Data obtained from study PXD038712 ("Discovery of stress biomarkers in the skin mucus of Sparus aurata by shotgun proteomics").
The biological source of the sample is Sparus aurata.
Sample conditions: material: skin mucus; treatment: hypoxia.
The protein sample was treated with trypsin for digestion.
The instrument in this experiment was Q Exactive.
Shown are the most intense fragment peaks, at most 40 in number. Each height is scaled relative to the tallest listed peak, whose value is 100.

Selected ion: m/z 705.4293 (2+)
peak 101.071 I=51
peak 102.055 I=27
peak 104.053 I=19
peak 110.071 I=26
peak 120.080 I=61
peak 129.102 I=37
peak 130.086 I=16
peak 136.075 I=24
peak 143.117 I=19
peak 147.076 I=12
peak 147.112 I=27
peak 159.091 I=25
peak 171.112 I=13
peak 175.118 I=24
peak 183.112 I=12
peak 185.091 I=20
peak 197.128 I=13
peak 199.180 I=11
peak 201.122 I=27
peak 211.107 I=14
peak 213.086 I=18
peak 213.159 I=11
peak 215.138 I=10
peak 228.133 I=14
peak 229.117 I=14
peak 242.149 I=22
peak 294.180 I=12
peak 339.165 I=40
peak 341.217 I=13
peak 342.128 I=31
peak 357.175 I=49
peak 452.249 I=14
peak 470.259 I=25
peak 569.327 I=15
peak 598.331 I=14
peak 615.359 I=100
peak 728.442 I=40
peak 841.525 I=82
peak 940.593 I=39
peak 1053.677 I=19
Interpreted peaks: y1 = 175.118 | y5 = 615.359 | y6 = 728.442 | y7 = 841.525 | y8 = 940.593 | y9 = 1053.677 | b2 = 229.117 | b3 = 357.175 | b4 = 470.259 | b5 = 569.327 | y5-NH3 = 598.331 | b2-H2O = 211.107 | b3-H2O = 339.165 | b4-H2O = 452.249 | a1 = 102.055 | a2 = 201.122 | int. LV = 213.159 | int. VQ = 228.133 | int. QL = 242.149 | int. VQL = 341.217 | Q immonium = 101.071 | F immonium = 120.080
Best hit: EVQLVLIPPFVR
Estimated confidence: 99%
Mods: none | Molecular formula: C68H112N16O16 | Mass error: -0.1 ppm | Backbone bonds with an ion: 7 of 11 | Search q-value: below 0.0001 | Protein's organism: Sparus aurata | Observed mass: 1408.844 Da